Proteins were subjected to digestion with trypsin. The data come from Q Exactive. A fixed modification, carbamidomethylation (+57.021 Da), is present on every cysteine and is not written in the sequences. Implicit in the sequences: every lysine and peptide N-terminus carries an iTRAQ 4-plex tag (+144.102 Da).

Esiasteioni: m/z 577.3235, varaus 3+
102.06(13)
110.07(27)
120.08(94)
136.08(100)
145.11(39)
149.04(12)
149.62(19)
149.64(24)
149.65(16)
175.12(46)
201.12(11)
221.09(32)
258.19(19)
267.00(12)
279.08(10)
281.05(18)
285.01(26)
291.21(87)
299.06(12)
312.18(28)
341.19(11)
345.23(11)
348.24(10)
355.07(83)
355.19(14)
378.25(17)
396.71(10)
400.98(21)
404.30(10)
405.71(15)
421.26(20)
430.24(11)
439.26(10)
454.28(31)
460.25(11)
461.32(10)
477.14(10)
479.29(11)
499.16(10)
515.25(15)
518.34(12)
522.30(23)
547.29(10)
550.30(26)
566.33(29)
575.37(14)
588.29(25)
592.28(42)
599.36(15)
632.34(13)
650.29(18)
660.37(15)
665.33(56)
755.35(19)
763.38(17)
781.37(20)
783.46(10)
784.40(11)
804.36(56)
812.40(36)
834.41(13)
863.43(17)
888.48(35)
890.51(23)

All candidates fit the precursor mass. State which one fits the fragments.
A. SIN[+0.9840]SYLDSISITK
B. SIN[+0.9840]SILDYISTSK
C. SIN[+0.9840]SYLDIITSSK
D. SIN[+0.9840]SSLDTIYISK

Best fit: B
b and y ions matched: 4 for A, 9 for B, 6 for C and 5 for D.

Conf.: 0.90
Peak labels: 291.21 = y1, 378.25 = y2, 479.29 = y3, 566.33 = y4, 345.23 = b2, 460.25 = b3, 547.29 = b4, 660.37 = b5, 888.48 = b7, 136.08 = Imm-Y, 145.11 = whole tag